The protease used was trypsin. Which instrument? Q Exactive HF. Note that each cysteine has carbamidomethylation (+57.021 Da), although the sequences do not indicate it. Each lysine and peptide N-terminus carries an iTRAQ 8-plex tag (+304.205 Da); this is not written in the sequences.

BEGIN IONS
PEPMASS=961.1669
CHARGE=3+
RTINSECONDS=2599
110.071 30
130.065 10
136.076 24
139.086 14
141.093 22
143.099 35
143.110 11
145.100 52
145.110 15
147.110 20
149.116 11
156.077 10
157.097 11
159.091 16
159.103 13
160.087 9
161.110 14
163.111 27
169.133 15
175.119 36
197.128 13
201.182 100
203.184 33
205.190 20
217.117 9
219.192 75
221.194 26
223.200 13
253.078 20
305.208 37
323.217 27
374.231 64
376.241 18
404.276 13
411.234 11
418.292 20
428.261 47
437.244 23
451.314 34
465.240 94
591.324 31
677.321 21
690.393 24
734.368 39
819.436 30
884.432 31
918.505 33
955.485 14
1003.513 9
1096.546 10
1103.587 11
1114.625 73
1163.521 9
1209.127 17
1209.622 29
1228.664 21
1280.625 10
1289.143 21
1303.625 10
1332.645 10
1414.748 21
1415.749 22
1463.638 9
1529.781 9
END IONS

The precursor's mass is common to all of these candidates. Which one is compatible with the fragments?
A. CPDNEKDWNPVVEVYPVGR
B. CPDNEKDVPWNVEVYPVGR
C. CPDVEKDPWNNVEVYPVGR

CPDNEKDWNPVVEVYPVGR (A). b and y ions with a match: 16 for A, 13 for B and 11 for C.

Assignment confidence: high, 99%
Peak assignments: 175.119: y1 | 428.261: y4 | 591.324: y5 | 690.393: y6 | 819.436: y7 | 918.505: y8 | 1114.625: y10 | 1228.664: y11 | 1414.748: y12 | 1529.781: y13 | 1209.127: y18^2 | 465.240: b1 | 677.321: b3 | 734.368: b7^2 | 884.432: b9^2 | 1096.546: b13^2 | 411.234: y4-17 | 437.244: a1 | 955.485: precursor-17^3 | 136.076: Imm-Y | 159.091: Imm-W | 1209.622: y18^2 13C | 1415.749: y12 13C